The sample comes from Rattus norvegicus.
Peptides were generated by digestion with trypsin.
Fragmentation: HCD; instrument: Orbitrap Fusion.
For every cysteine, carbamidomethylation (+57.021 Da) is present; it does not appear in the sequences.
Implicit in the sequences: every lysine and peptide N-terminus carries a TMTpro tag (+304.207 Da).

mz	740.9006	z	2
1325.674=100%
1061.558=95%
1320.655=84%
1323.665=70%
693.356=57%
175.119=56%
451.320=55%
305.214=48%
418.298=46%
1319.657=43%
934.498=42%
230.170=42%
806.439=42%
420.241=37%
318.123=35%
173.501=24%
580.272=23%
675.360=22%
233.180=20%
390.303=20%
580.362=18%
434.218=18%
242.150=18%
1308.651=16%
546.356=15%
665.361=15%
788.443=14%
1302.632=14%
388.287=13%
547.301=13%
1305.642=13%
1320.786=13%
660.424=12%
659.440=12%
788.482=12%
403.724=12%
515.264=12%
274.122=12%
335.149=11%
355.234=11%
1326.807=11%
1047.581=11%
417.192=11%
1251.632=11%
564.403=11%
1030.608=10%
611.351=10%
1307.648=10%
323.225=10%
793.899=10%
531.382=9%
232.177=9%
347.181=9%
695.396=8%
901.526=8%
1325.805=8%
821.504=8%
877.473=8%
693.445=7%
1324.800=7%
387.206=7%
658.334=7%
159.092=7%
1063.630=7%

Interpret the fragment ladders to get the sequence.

Since the precursor at m/z 740.9006 has charge 2+, its neutral mass is 1479.787 Da.

From a start of water plus a proton (19.018), the y ions read from the C-terminal end:
y1 175.119: +156.101 = R
y2 335.149: +160.030 = C(+57.02)
y3 434.218: +99.069 = V
y4 547.301: +113.083 = L/I
y5 675.360: +128.059 = Q
y6 788.443: +113.083 = L/I
y7 901.526: +113.083 = L/I
y8 1061.558: +160.032 = C(+57.02)
From: last y ion; to: whole peptide (MH+); difference: 419.24 = D with the terminal +304.21

Series: b; read from: N-terminus; start: a proton (1.007):
b1 420.241: +419.234 = D with the terminal +304.21
b2 580.272: +160.031 = C(+57.02)
b3 693.356: +113.084 = L/I
b4 806.439: +113.083 = L/I
b5 934.498: +128.059 = Q
b6 1047.581: +113.083 = L/I
Spacing between the final b ion and MH+ minus water: 415.20 = a gap, left open

Result: DCLLQIVCR, 1479.786 Da (calculated). The steps do not tell L from I, so the letters chosen there are not shown by the ladders.

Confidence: 99%
Ions assigned:
y1 175.119
y2 335.149
y3 434.218
y4 547.301
y5 675.360
y6 788.443
y7 901.526
y8 1061.558
b1 420.241
b2 580.272
b3 693.356
b4 806.439
b5 934.498
b6 1047.581
y2-NH3 318.123
y3-NH3 417.192
y5-NH3 658.334
a3 665.361
internal-LLQ 355.234
internal-CLL 387.206
internal-CLLQ 515.264
cleaved tag 305.214